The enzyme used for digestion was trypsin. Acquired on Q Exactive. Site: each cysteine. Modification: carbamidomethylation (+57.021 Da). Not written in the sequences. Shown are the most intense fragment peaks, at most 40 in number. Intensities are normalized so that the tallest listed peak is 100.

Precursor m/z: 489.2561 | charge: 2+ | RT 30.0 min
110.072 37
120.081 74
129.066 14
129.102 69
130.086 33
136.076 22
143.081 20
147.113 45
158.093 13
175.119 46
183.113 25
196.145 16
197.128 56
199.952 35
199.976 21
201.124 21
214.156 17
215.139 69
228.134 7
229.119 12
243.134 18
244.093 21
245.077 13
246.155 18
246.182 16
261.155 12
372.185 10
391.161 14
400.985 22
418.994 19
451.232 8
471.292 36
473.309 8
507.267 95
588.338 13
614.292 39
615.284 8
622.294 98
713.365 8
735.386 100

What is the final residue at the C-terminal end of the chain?
Arginine, R.

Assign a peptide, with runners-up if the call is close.
ELLDGQFR - 0.95

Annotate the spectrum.
y1: 175.12
y4: 507.27
y5: 622.29
b2: 243.13
y1-NH3: 158.09
a2: 215.14
int. LD-CO: 201.12
int. LD: 229.12
imm F: 120.08

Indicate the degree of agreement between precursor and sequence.
m/z (calc) = 489.2562; error = -0.2 ppm.